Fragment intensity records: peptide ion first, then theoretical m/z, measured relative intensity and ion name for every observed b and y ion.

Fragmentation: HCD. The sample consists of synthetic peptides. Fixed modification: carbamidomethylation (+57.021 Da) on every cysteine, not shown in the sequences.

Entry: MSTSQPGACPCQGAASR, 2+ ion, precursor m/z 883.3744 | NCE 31
175.119 | 2 (y1)
219.080 | 4 (b2)
262.151 | 2 (y2)
320.127 | 3 (b3)
333.188 | 3 (y3)
404.225 | 1 (y4)
407.159 | 3 (b4)
423.698 | 1 (y8(2+))
461.247 | 5 (y5)
503.713 | 2 (y9(2+))
535.218 | 4 (b5)
589.305 | 2 (y6)
616.269 | 40 (y12(2+))
632.271 | 1 (b6)
749.336 | 1 (y7)
760.329 | 1 (b8)
846.389 | 33 (y8)
920.360 | 1 (b9)
1006.419 | 16 (y9)
1077.456 | 5 (y10)
1134.478 | 10 (y11)
1231.531 | 100 (y12)
1359.589 | 2 (y13)
1446.621 | 1 (y14)

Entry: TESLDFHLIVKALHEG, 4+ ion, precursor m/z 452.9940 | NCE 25
205.082 | 4 (y2)
231.098 | 44 (b2)
263.635 | 4 (y5(2+))
318.130 | 4 (b3)
327.682 | 5 (y6(2+))
342.141 | 12 (y3)
372.889 | 5 (y10(3+))
377.216 | 3 (y7(2+))
421.912 | 35 (y11(3+))
455.225 | 8 (y4)
460.254 | 11 (y12(3+))
472.230 | 2 (b8(2+))
490.300 | 11 (y9(2+))
497.949 | 16 (y13(3+))
526.262 | 21 (y5)
526.959 | 60 (y14(3+))
535.631 | 1 (b14(3+))
546.241 | 3 (b5)
558.830 | 27 (y10(2+))
569.974 | 2 (y15(3+))
632.364 | 23 (y11(2+))
654.357 | 14 (y6)
689.878 | 100 (y12(2+))
734.414 | 1 (b13(2+))
746.420 | 9 (y13(2+))
753.425 | 12 (y7)
789.936 | 4 (y14(2+))
866.509 | 10 (y8)
943.452 | 1 (b8)
979.594 | 7 (y9)
1056.536 | 1 (b9)

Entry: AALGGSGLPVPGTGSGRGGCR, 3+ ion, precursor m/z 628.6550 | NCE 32
143.081 | 3 (b2)
175.119 | 3 (y1)
256.166 | 3 (b3)
514.262 | 1 (b7)
531.249 | 21 (y11(2+))
627.346 | 3 (b8)
629.309 | 100 (y13(2+))
685.852 | 4 (y14(2+))
714.362 | 16 (y15(2+))
757.878 | 9 (y16(2+))
786.389 | 14 (y17(2+))
814.900 | 38 (y18(2+))
871.442 | 4 (y19(2+))
1061.490 | 4 (y11)

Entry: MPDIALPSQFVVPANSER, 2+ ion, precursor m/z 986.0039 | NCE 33
175.119 | 4 (y1)
229.101 | 4 (b2)
304.162 | 1 (y2)
344.127 | 24 (b3)
391.194 | 2 (y3)
457.212 | 12 (b4)
505.237 | 2 (y4)
528.249 | 29 (b5)
576.274 | 1 (y5)
641.333 | 13 (b6)
665.841 | 2 (y12(2+))
673.326 | 46 (y6)
722.383 | 2 (y13(2+))
738.385 | 1 (b7)
772.395 | 14 (y7)
825.417 | 1 (b8)
871.463 | 10 (y8)
953.476 | 1 (b9)
1018.532 | 9 (y9)
1100.544 | 1 (b10)
1146.590 | 4 (y10)
1199.613 | 1 (b11)
1233.622 | 6 (y11)
1298.681 | 1 (b12)
1330.675 | 100 (y12)
1443.759 | 9 (y13)
1514.796 | 7 (y14)
1627.880 | 1 (y15)
1742.907 | 1 (y16)

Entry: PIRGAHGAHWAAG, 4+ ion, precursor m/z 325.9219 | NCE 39
147.076 | 17 (y2)
211.144 | 3 (b2)
211.459 | 3 (b6(3+))
299.832 | 5 (b9(3+))
316.685 | 34 (b6(2+))
345.196 | 100 (b7(2+))
367.245 | 5 (b3)
380.714 | 22 (b8(2+))
424.267 | 6 (b4)
449.244 | 4 (b9(2+))
495.304 | 14 (b5)
632.363 | 11 (b6)
689.384 | 28 (b7)
760.421 | 45 (b8)

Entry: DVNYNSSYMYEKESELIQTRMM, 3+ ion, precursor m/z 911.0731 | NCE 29
150.058 | 6 (y1)
215.103 | 60 (b2)
281.099 | 7 (y2)
329.146 | 78 (b3)
437.200 | 10 (y3)
492.209 | 19 (b4)
538.248 | 27 (y4)
666.306 | 67 (y5)
683.347 | 17 (y11(2+))
693.284 | 4 (b6)
747.868 | 8 (y12(2+))
779.390 | 49 (y6)
829.400 | 18 (y13(2+))
892.474 | 29 (y7)
894.920 | 21 (y14(2+))
976.452 | 17 (y15(2+))
1019.968 | 22 (y16(2+))
1021.517 | 11 (y8)
1063.484 | 60 (y17(2+))
1108.549 | 24 (y9)
1120.505 | 100 (y18(2+))
1202.037 | 44 (y19(2+))
1237.592 | 20 (y10)
1259.058 | 49 (y20(2+))
1365.687 | 6 (y11)

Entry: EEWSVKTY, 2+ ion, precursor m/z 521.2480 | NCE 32
182.081 | 43 (y1)
259.092 | 37 (b2)
283.129 | 32 (y2)
392.205 | 10 (y6(2+))
411.224 | 100 (y3)
445.172 | 2 (b3)
510.292 | 33 (y4)
597.324 | 82 (y5)
783.404 | 50 (y6)
860.415 | 3 (b7)
912.446 | 3 (y7)

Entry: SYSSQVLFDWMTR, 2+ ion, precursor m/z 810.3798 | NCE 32
175.119 | 10 (y1)
251.103 | 36 (b2)
276.167 | 11 (y2)
338.135 | 14 (b3)
407.207 | 11 (y3)
425.167 | 2 (b4)
553.225 | 6 (b5)
593.286 | 52 (y4)
652.294 | 7 (b6)
708.313 | 31 (y5)
855.382 | 66 (y6)
968.466 | 100 (y7)
1067.534 | 53 (y8)
1195.593 | 16 (y9)
1282.625 | 17 (y10)
1369.657 | 27 (y11)